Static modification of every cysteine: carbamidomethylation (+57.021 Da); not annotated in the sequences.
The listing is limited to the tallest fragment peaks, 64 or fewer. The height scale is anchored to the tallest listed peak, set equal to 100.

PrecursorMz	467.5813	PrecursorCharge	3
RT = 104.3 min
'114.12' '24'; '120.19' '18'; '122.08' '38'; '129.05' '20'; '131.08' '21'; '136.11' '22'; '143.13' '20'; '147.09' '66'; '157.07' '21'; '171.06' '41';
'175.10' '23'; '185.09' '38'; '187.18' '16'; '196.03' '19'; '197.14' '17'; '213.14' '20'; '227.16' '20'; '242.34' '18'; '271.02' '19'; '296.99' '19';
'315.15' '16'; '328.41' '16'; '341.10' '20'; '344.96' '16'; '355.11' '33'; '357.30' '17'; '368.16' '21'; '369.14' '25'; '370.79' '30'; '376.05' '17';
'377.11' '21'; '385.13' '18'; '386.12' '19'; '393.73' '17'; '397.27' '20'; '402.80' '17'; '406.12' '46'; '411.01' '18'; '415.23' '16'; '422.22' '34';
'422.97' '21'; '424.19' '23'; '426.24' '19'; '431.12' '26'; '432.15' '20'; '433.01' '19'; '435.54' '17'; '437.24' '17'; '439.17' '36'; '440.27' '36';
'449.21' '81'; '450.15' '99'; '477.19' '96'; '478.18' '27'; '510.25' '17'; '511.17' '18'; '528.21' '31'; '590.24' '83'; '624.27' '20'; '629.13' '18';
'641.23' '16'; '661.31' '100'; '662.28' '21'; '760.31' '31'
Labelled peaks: 661.31 is y6 | 477.19 is y4 | 590.24 is y5 | 406.12 is y3 | 439.17 is b5-H2O | 760.31 is y7 | 528.21 is b6 | 370.79 is b8++ | 478.18 is y4 isotope | 369.14 is b4-NH3 | 175.10 is y1 | 157.07 is y1-H2O | 662.28 is y6 isotope | 368.16 is b4-H2O | 386.12 is b4 | 511.17 is b6-NH3 | 510.25 is b6-H2O | 437.24 is y8++ | 641.23 is b7 | 315.15 is b3
Potential peptides:
- ENAAAALVALACAR (prob. 0.99)
Theoretical neutral mass: 1399.7242 Da
Precursor mass error: -1.5 ppm
Cleavages seen: 9 of 13
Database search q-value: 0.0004
Protein: HECT domain E3 ubiquitin protein ligase 4 (Hectd4, E9Q2E4)
Residues: 222-235

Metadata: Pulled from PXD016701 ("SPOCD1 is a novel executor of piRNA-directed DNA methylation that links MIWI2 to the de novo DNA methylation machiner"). Sample origin: Mus musculus. Experimental condition: material: foetal testis; time: embryonic day 16.5; genotype: wild type; treatment: benzonase; extract: anti-HA immunoprecipitation. Protease: trypsin. Precursors were fragmented using HCD; instrument: Orbitrap Fusion Lumos. Fragment masses are of low resolution, good to about 0.5 m/z.